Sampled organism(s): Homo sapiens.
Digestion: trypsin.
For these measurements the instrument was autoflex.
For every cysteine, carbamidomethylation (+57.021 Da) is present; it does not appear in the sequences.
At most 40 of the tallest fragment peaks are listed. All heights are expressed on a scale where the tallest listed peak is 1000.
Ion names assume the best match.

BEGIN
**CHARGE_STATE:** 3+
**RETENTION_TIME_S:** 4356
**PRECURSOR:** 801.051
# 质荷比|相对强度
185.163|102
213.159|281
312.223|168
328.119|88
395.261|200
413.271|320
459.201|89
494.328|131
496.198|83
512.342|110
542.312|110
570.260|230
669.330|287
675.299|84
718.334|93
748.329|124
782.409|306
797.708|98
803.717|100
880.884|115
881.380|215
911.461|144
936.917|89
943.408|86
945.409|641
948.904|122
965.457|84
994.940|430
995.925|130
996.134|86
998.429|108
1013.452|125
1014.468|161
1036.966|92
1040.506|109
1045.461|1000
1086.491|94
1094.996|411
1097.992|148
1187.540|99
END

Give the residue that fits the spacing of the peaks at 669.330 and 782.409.
The interval measures 113.079 and matches leucine or isoleucine (L/I), residue mass 113.084.

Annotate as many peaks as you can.
570.260 -> y5; 669.330 -> y6; 782.409 -> y7; 911.461 -> y8; 1040.506 -> y9; 1187.540 -> y10; 880.884 -> y15^2; 945.409 -> y16^2; 994.940 -> y17^2; 1045.461 -> y18^2; 1094.996 -> y19^2; 213.159 -> b2; 312.223 -> b3; 413.271 -> b4; 512.342 -> b5; 1086.491 -> y19-17^2; 395.261 -> b4-18; 494.328 -> b5-18; 185.163 -> a2; 881.380 -> y15^2 M+1

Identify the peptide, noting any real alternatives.
VLVTVEEDDTIM[+15.9949]EELVDNHGK
P(correct): 0.99

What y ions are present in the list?
y5, y6, y7, y8, y9, y10, y15, y16, y17, y18 and y19.

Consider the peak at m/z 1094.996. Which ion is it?
You are looking at y19^2 at m/z 1094.996, which corresponds to the last 19 residues (VTVEEDDTIMEELVDNHGK), charge 2+.

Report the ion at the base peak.
Ion y18^2 is the peak at m/z 1045.461: the last 18 residues (TVEEDDTIMEELVDNHGK), charge 2+.